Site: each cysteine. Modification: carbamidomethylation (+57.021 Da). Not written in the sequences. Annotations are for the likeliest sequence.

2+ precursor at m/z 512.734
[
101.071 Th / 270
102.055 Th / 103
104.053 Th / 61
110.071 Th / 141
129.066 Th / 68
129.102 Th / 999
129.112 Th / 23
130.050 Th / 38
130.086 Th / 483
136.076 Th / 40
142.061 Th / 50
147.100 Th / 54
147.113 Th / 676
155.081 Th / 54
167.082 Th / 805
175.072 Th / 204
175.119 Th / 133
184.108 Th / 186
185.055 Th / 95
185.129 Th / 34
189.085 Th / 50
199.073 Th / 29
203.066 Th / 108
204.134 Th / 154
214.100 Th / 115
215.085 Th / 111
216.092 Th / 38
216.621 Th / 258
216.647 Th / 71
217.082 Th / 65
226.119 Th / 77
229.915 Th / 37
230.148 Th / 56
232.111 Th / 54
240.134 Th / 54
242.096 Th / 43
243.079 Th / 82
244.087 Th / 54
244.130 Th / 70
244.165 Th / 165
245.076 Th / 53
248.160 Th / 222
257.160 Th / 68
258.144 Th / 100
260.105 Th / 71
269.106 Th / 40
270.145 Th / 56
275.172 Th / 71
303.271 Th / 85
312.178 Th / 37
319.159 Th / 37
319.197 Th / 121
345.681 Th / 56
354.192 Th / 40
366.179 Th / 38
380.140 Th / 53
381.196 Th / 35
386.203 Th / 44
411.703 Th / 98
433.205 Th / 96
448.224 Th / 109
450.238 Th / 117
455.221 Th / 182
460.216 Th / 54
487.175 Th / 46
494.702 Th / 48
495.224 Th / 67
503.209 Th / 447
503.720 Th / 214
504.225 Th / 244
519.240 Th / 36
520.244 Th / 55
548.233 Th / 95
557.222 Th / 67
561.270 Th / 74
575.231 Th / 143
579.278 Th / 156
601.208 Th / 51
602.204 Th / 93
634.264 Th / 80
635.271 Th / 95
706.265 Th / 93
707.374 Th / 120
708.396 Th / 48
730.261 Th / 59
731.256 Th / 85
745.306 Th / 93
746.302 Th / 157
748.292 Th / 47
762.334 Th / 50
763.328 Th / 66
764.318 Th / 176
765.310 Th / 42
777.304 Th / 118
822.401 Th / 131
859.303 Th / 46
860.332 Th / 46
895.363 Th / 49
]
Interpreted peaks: 147.113: y1, 248.160: y2, 319.197: y3, 450.238: y4, 579.278: y5, 707.374: y6, 354.192: y6(2+), 822.401: y7, 411.703: y7(2+), 455.221: y8(2+), 203.066: b2, 575.231: b5, 706.265: b6, 777.304: b7, 129.102: y1-H2O, 130.086: y1-NH3, 230.148: y2-H2O, 561.270: y5-H2O, 345.681: y6-NH3(2+), 185.055: b2-H2O, 215.085: b4-NH3(2+), 557.222: b5-H2O, 175.072: a2, 504.225: p-NH3(2+), 102.055: E immonium, 104.053: M immonium
Proposed peptides: {"DSDKEMATK": "99%"}
Formula: C40H69N11O18S; Calculated mass: 1023.4543 Da; Bond coverage: 8 of 8; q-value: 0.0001; Protein's organism: Homo sapiens; Observed mass: 1023.453 Da; Order taken from the database: none

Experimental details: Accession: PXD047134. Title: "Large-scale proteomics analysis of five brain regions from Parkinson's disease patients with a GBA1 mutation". Organism of origin: Homo sapiens. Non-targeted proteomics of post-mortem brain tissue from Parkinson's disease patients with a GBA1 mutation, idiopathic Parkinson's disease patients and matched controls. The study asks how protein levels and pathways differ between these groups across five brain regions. Experimental condition: material: brain tissue; clinical group: idiopathic Parkinson's disease. Digest: trypsin. Note that the data were acquired on Q Exactive HF with HCD fragmentation.